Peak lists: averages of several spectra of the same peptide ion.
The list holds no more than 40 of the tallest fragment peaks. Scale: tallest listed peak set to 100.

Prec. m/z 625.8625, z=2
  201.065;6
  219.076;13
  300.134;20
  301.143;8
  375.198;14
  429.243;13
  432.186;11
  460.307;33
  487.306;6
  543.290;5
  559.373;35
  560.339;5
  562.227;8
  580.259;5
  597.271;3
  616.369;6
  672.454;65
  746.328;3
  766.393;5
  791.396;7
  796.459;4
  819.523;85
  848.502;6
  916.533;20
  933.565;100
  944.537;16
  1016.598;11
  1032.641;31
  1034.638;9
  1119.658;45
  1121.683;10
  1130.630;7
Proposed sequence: MSVNFLVSLLK (99%)
Formula: C58H99N13O15S
Bonds covered: 7 of 10
Annotation: {"b2-H2O": 201.065, "b2": 219.076, "b3-H2O": 300.134, "internal SVN": 301.143, "internal NFL": 375.198, "b4": 432.186, "y4": 460.307, "y5": 559.373, "y10^2": 560.339, "b5-NH3": 562.227, "y6": 672.454, "b7": 791.396, "y7": 819.523, "y8-NH3": 916.533, "y8": 933.565, "y9": 1032.641, "y10": 1119.658}

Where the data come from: Organism: Zea mays. Precursor fragmentation: CID.